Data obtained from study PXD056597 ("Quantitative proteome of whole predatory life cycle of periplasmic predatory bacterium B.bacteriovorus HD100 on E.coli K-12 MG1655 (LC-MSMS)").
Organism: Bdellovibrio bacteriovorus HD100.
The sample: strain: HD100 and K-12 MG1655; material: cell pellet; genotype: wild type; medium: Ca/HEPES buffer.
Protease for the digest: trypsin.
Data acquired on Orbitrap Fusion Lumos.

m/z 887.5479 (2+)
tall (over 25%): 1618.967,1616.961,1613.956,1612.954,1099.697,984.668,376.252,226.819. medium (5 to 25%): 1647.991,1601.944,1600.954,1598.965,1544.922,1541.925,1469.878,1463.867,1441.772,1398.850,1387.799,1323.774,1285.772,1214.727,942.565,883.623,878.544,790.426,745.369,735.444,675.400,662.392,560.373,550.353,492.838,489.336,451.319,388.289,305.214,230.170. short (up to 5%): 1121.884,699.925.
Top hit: (+304.21)-AIADDTK(+304.21)K(+304.21), probability 99%
Mods: a TMTpro tag on the N-terminus, a TMTpro tag on K7 and a TMTpro tag on K8
Formula: C60[13C]21H139N13[15N]6O23
Monoisotopic mass: 1773.0818 Da
Mass error: -0.3 ppm
Intensity explained: 38%
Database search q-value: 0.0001
Protein match: ATP synthase subunit alpha (atpA, Q6MGM5)
Protein positions: 482-489
Taxon: Bdellovibrio bacteriovorus
Measured neutral mass: 1773.081 Da
Residues whose order the peaks leave open: none
Assigned peaks:
  305.214 intact tag
  376.252 b1
  451.319 y1
  489.336 b2
  550.353 y4++
  560.373 b3
  662.392 b7++
  675.400 b4
  699.925 y7++
  790.426 b5
  878.544 precursor-H2O++
  883.623 y2
  984.668 y3
  1099.697 y4
  1214.727 y5
  1285.772 y6
  1323.774 b7
  1398.850 y7